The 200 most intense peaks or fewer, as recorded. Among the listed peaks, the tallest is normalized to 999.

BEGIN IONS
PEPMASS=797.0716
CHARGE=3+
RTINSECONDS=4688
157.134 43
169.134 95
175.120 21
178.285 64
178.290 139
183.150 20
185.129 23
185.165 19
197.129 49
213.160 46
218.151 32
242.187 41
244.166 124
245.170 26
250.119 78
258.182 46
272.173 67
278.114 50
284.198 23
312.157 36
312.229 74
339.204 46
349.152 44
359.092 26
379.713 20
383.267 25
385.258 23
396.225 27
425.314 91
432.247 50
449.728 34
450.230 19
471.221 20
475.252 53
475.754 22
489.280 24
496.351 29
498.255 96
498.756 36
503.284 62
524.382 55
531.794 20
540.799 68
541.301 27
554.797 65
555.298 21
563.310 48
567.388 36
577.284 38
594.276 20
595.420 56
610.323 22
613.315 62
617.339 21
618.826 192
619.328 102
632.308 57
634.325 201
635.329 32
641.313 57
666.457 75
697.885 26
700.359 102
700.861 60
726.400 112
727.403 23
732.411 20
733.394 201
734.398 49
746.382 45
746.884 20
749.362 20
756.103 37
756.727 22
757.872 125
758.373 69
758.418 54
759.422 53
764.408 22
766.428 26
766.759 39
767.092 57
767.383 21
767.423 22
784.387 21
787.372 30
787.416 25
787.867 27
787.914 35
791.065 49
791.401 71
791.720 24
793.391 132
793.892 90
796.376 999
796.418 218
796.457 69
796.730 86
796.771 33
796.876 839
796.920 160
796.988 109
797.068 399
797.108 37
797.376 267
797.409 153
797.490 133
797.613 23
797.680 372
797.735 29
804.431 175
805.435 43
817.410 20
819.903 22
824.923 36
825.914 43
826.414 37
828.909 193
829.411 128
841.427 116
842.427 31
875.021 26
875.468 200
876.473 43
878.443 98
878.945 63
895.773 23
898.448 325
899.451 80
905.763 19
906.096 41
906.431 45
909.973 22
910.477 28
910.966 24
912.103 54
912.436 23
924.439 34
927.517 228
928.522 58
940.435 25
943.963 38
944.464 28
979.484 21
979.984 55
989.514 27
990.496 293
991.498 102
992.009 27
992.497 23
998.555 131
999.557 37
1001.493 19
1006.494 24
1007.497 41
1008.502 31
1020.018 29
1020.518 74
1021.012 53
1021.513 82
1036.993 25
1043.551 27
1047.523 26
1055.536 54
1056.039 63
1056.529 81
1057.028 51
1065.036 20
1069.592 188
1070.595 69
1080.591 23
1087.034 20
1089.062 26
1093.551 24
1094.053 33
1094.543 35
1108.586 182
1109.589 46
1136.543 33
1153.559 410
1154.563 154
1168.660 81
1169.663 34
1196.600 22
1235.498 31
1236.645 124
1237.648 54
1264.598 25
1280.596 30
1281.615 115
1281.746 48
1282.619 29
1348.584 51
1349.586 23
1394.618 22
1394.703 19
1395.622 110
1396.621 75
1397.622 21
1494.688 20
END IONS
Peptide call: RPDLMIDGPLQYDAAVMADVAK, probability 95%
Monoisotopic mass: 2388.1818 Da; Mass error: +4.7 ppm; Share of listed intensity explained: 42%; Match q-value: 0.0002; From protein: Phosphate acetyltransferase (pta, P0A9M8); Protein positions: 616-637; Organism: Escherichia coli; Order not fixed by the main ion series: R1-M5, A21-K22
Fragment annotation: y2 at 218.151 | y4 at 432.247 | y5 at 503.284 | y6 at 634.325 | y7 at 733.394 | y8 at 804.431 | y9 at 875.468 | y10 at 990.496 | y11 at 1153.559 | y11^2 at 577.284 | y12 at 1281.615 | y12^2 at 641.313 | y13 at 1394.703 | y14^2 at 746.382 | b5 at 613.315 | b6 at 726.400 | b7 at 841.427 | b8 at 898.448 | b8^2 at 449.728 | b9^2 at 498.255 | b10 at 1108.586 | b10^2 at 554.797 | b11 at 1236.645 | b11^2 at 618.826 | b12^2 at 700.359 | b13^2 at 757.872 | b14^2 at 793.391 | b15^2 at 828.909 | b16^2 at 878.443 | b17^2 at 943.963 | b18^2 at 979.484 | b19^2 at 1036.993 | y11-17 at 1136.543 | y12-17 at 1264.598 | y12-18^2 at 632.308 | b13-17^2 at 749.362 | b14-18^2 at 784.387 | b15-18^2 at 819.903 | a10 at 1080.591 | parent-18^3 at 791.065 | parent^3 at 797.068 | int. PLQ at 339.204 | int. GPLQ at 396.225 | b8^2 isotope at 450.230 | b9^2 isotope at 498.756 | b10^2 isotope at 555.298 | b11^2 isotope at 619.328 | y6 isotope at 635.329 | b12^2 isotope at 700.861 | b6 isotope at 727.403 | y7 isotope at 734.398 | y14^2 isotope at 746.884 | b13^2 isotope at 758.373 | parent-18^3 isotope at 791.401 | b14^2 isotope at 793.892 | parent^3 isotope at 797.409 | y8 isotope at 805.435 | b15^2 isotope at 829.411 | b7 isotope at 842.427 | y9 isotope at 876.473 | b16^2 isotope at 878.945 | b8 isotope at 899.451 | b17^2 isotope at 944.464 | y10 isotope at 991.498 | y10 2nd isotope at 992.497 | b10 isotope at 1109.589 | y11 isotope at 1154.563 | b11 isotope at 1237.648 | y12 isotope at 1282.619

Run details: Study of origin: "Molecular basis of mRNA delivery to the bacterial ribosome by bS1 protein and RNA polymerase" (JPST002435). organism=Escherichia coli. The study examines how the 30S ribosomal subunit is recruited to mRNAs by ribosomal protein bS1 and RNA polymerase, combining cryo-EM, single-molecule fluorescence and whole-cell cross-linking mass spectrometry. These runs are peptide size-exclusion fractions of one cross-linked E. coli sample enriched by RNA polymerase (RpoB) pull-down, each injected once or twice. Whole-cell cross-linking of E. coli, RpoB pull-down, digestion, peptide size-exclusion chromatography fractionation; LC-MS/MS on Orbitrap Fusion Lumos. Sample conditions: fraction: peptide SEC fraction 8. Proteolytic enzyme: trypsin. Fragmentation was carried out by HCD, with Orbitrap Fusion Lumos as the instrument.